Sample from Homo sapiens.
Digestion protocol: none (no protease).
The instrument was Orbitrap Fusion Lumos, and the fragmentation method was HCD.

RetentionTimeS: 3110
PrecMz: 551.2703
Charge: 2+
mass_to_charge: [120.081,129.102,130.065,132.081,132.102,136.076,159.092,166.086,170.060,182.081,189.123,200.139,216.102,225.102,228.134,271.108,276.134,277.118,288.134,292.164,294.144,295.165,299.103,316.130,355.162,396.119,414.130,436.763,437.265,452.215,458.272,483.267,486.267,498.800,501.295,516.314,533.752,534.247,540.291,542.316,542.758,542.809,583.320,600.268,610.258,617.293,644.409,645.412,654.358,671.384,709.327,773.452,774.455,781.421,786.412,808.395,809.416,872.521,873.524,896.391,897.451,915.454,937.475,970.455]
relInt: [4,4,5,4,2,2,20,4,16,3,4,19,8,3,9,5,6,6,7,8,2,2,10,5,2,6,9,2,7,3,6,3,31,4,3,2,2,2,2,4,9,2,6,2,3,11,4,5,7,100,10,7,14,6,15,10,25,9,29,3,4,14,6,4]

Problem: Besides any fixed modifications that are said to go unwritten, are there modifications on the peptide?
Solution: No, there is none to report.

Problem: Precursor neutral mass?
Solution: Using (m/z − 1.00728) × 2, the mass is 1100.526 Da.

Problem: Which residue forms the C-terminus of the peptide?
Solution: L/I = leucine or isoleucine.

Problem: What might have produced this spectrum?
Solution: {"WEDPRTQGL": "99%"}

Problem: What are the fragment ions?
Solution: 671.384 -> y6, 159.092 -> immonium W, 786.412 -> y7, 915.454 -> y8, 542.758 -> p-17^2+, 288.134 -> a2, 654.358 -> y6-17, 316.130 -> b2, 897.451 -> y8-18, 189.123 -> y2, 896.391 -> b7-17, 483.267 -> internal-PRTQ, 540.291 -> internal-PRTQG, 132.102 -> y1
Probable co-eluting peptide: RESLPPEQF (2+, m/z 551.78): 166.086 -> y1, 294.144 -> y2, 486.267 -> b4, 583.320 -> b5, 617.293 -> y5, 809.416 -> b7, 937.475 -> b8